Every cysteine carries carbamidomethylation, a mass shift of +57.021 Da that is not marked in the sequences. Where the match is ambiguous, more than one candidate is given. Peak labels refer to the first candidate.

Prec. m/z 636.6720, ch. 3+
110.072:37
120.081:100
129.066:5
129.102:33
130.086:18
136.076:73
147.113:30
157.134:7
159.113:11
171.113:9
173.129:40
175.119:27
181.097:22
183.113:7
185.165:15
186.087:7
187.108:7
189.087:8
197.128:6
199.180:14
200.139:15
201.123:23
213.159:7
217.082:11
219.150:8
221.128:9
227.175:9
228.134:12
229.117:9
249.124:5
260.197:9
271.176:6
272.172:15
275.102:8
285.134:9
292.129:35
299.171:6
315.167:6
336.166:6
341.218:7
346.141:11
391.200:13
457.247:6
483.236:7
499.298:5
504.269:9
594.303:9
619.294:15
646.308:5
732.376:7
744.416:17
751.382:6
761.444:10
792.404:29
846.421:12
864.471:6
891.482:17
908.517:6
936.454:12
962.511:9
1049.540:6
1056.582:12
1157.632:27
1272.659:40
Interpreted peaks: y1 +K = 147.113 | y3 +FY = 457.247 | y4 +H = 594.303 | y6 +PT = 792.404 | y7 +V = 891.482 | y8 +A = 962.511 | b2 +YQ = 292.129 | b3 +V = 391.200 | y1-H2O = 129.102 | y1-NH3 = 130.086 | y16-NH3 2+ = 864.471 | b2-NH3 = 275.102 | internal NTV = 315.167 | internal PTH = 336.166 | internal QVI = 341.218 | internal PTHF = 483.236 | imm. H = 110.072 | imm. F = 120.081 | imm. Y = 136.076
Putative IDs: {"YQVIGANTVAVPTHFYK": 0.99}
Calculated mass: 1906.9941 Da | Precursor error: +0.0 ppm | Explained intensity: 45% | Backbone bonds with an ion: 8 of 16 | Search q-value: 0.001 | Measured neutral mass: 1906.994 Da | Order not fixed by the main ion series: Y1-Q2, I4-V9, P12-T13, F15-Y16

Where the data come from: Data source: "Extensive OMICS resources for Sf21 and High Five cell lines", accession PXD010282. Species listed for the study: Spodoptera frugiperda and Trichoplusia ni. Cleaved with trypsin. Charge deconvolution was applied to those fragments whose charge was readable.